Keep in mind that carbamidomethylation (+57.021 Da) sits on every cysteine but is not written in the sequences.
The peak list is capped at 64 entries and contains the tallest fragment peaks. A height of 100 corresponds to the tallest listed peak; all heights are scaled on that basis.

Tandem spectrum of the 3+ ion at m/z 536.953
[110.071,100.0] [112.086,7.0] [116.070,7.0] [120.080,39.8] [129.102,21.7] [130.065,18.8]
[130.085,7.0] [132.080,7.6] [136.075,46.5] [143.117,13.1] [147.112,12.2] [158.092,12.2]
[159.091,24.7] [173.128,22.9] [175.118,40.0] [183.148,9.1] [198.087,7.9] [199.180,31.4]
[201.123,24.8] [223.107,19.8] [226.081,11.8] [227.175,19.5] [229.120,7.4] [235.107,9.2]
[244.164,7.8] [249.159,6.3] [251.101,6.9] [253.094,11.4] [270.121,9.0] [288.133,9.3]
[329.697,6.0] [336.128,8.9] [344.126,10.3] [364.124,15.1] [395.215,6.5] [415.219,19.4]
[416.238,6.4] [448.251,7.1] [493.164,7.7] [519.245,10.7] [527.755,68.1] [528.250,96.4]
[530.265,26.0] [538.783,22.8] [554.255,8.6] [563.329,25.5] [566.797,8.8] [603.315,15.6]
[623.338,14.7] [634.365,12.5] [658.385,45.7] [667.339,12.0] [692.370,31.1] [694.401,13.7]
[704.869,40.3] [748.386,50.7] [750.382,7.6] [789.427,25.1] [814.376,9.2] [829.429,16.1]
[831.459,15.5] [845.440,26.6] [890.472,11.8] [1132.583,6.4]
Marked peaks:
  147.11 y1
  244.16 y2
  694.40 y5
  831.46 y6
  1132.58 y9
  566.80 y9++
  623.34 y10++
  704.87 y11++
  748.39 y12++
  201.12 b2
  129.10 y1-H2O
  130.09 y1-NH3
  173.13 a2
  415.22 internal-LDSV
  110.07 immonium H
  112.09 immonium R-NH3
  120.08 immonium F
  136.08 immonium Y
Proposed peptide: ISYLDSVHFFRPK, 0.99
Elemental formula: C77H113N19O19; Calculated monoisotopic mass: 1607.8460 Da; Intensity explained: 36%; Cleavages seen: 8 of 12; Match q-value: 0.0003; Peptide ends: one end was not made by the enzyme; Order not shown by the fragments: D5-V7, F9-R11

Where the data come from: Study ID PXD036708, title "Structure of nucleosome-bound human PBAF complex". The specimen is from Homo sapiens. Recorded for this sample: strain: Expi293F; material: purified recombinant PBAF complex bound to acetylated nucleosome; treatment: DSS cross-linking with ADP-BeF3. The peptides result from digestion with trypsin. MS2 spectra: HCD, acquired on Q Exactive.